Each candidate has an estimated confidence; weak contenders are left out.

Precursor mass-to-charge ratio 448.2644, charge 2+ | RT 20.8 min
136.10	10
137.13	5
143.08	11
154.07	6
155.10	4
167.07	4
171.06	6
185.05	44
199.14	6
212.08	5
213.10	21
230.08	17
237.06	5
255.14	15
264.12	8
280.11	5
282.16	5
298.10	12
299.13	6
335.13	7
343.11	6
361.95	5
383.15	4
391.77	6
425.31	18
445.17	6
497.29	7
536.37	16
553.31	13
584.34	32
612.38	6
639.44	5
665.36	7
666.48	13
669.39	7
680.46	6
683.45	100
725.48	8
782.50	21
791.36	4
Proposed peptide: IVVSNTPR[+10.0083]
Estimated probability: 99%
Close rivals: n/a
Calculated monoisotopic mass: 894.5162 Da
Share of listed intensity explained: 52%
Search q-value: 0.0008
Source protein: Stalled ribosome sensor GCN1 (GCN1, Q92616)
Location: 1910-1917
Neutral mass: 894.514 Da
Annotation:
683.45  y6
185.05  y1
584.34  y5
782.50  y7
213.10  b2
264.12  y2-H2O
497.29  y4
665.36  y6-H2O
391.77  y7++
282.16  y2
167.07  y1-H2O

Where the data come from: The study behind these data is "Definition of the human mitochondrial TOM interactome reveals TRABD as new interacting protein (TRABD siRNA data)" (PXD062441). The sample derives from Homo sapiens. Sample details: strain: HEK293 Flp-In T-REx; material: whole cell lysate; medium: SILAC DMEM high glucose with 10% dialyzed FBS; time: 72 h after siRNA transfection; silac mix: TRABD siRNA versus non-targeting siRNA. The enzyme used for digestion was trypsin. Fragmentation was carried out by HCD, with Orbitrap Ascend as the instrument. MS2 resolution: low (0.5 m/z tolerance).